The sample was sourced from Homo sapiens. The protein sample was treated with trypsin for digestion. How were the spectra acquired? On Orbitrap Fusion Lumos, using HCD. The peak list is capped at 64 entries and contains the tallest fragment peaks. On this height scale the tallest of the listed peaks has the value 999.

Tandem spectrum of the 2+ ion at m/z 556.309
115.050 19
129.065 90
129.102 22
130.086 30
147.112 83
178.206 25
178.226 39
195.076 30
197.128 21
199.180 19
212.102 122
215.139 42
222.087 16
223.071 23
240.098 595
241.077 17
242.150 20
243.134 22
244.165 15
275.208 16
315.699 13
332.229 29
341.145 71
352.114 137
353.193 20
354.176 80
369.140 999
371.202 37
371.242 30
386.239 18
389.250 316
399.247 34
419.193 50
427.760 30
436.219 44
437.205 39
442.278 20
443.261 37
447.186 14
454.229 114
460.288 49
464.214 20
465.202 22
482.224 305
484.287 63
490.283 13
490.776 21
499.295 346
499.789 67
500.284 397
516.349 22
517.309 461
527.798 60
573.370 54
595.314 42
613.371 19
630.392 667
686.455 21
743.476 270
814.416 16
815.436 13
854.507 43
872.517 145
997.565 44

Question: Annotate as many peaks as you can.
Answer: 147.112 y1; 389.250 y2; 517.309 y3; 630.392 y4; 315.699 y4^2; 743.476 y5; 872.517 y6; 240.098 b2; 369.140 b3; 482.224 b4; 595.314 b5; 129.102 y1-H2O; 130.086 y1-NH3; 371.242 y2-H2O; 499.295 y3-H2O; 500.284 y3-NH3; 613.371 y4-NH3; 854.507 y6-H2O; 427.760 y6-H2O^2; 222.087 b2-H2O; 223.071 b2-NH3; 352.114 b3-NH3; 464.214 b4-H2O; 465.202 b4-NH3; 212.102 a2; 341.145 a3; 454.229 a4; 215.139 EL-CO internal; 242.150 IQ internal; 243.134 EL internal; 371.202 QK[GG] internal; 484.287 IQK[GG] internal

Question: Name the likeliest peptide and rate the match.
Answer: [Gln->pyro-Glu]-QQELIQK[GG]K (0.99)

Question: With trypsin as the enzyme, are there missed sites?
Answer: No site was missed.